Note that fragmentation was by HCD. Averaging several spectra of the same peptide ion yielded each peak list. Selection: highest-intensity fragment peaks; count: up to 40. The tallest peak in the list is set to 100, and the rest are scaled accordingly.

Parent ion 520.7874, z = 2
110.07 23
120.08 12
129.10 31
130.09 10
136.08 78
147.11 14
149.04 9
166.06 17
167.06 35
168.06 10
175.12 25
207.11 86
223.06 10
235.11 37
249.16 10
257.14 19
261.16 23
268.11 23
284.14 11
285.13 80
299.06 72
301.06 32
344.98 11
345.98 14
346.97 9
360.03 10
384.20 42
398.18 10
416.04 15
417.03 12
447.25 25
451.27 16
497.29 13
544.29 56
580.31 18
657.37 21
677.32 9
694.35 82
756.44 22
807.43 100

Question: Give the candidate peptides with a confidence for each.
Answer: FHVLPWNK
Match confidence: 0.99

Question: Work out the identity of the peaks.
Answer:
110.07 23 immonium H
120.08 12 immonium F
129.10 31 y1-18
130.09 10 y1-17
136.08 78 unassigned
147.11 14 y1
149.04 9 unassigned
166.06 17 unassigned
167.06 35 unassigned
168.06 10 unassigned
175.12 25 unassigned
207.11 86 unassigned
223.06 10 unassigned
235.11 37 unassigned
249.16 10 unassigned
257.14 19 a2
261.16 23 y2
268.11 23 unassigned
284.14 11 unassigned
285.13 80 b2
299.06 72 unassigned
301.06 32 unassigned
344.98 11 unassigned
345.98 14 unassigned
346.97 9 unassigned
360.03 10 unassigned
384.20 42 b3
398.18 10 int(PWN)
416.04 15 unassigned
417.03 12 unassigned
447.25 25 unassigned
451.27 16 unassigned
497.29 13 b4
544.29 56 y4
580.31 18 unassigned
657.37 21 y5
677.32 9 unassigned
694.35 82 unassigned
756.44 22 y6
807.43 100 unassigned

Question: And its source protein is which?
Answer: Uncharacterized protein YafS (yafS, P75672), residues 176 to 183.

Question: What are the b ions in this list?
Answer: b2, b3 and b4.